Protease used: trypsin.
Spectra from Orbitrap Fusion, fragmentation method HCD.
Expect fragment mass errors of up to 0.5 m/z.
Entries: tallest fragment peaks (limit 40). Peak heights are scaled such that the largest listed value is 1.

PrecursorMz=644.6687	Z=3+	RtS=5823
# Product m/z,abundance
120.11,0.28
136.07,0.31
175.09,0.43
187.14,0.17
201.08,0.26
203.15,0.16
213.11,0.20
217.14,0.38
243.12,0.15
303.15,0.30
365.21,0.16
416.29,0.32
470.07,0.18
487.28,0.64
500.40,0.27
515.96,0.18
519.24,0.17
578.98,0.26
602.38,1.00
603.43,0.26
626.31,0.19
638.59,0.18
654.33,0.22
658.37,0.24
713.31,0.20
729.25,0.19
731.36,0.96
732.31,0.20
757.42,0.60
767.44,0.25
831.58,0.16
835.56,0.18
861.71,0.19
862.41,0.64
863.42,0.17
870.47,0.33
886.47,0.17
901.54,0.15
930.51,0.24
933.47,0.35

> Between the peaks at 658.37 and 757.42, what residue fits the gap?
The gap comes to 99.05. The residue that fits is valine (V), residue mass 99.07.

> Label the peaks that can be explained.
175.09 is y1 +R; 303.15 is y2 +Q; 416.29 is y3 +I; 487.28 is y4 +A; 602.38 is y5 +D; 731.36 is y6 +E; 862.41 is y7 +M; 933.47 is y8 +A; 658.37 is b6; 757.42 is b7 +V; 870.47 is b8 +I; 500.40 is b9 2+ +E; 713.31 is y6-H2O; 835.56 is y15-H2O 2+; 217.14 is a2; 603.43 is y5 iso1; 732.31 is y6 iso1; 863.42 is y7 iso1

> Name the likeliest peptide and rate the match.
MIDKGIVIEAMEDAIQR
Assignment confidence: near certain

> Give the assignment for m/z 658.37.
The m/z 658.37 peak is b6, meaning the first 6 residues (MIDKGI), charge 1+.

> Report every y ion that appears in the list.
y1, y2, y3, y4, y5, y6, y7 and y8.

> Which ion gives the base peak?
m/z 602.38, ion y5, the last 5 residues (DAIQR), charge 1+.

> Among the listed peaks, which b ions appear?
b6, b7, b8 and b9.